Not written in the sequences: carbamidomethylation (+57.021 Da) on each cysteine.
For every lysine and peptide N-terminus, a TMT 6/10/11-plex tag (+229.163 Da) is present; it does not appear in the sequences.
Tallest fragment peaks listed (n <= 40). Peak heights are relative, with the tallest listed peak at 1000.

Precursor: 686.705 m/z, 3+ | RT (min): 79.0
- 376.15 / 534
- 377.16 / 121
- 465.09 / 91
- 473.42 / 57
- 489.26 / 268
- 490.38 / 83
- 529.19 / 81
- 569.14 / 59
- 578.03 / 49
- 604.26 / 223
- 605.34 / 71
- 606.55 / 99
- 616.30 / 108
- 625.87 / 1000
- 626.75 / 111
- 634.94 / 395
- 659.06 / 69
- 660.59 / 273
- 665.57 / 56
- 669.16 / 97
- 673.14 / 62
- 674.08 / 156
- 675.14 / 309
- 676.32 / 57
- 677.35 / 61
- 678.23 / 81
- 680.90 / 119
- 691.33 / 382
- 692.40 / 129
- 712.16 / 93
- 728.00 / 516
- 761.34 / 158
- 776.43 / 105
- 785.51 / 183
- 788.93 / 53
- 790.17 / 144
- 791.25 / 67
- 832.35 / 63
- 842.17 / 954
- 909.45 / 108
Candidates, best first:
  DAIYSDSSSLVSDLK [firm, 99%]
Chemical formula: C84[13C]8H150N18[15N]2O32; Intensity explained: 70%; Bond coverage: 6 of 14; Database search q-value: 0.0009; Protein: E3 ubiquitin-protein ligase MYCBP2 (Mycbp2, Q7TPH6); Residues: 665-679; Protein's organism: Mus musculus; Observed mass: 2057.093 Da; Residues whose order the peaks leave open: D1-I3, Y4-L10
Fragment assignments: 625.87: b10-H2O^2 | 842.17: b14^2 | 376.15: y1 | 728.00: b12^2 | 634.94: b10^2 | 691.33: y4 | 489.26: y2 | 604.26: y3 | 785.51: b13^2 | 761.34: b5-H2O | 692.40: y4 M+1 | 377.16: y1 M+1 | 680.90: parent-H2O^3 | 776.43: b13-H2O^2 | 490.38: y2 M+1 | 529.19: b3 | 605.34: y3 M+1 | 569.14: b9-H2O^2

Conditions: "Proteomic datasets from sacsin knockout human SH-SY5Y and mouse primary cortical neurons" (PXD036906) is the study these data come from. The sample material stems from Mus musculus. Digest: trypsin. Fragmentation type: CID. Low-resolution MS/MS; allow 0.5 m/z on fragment masses.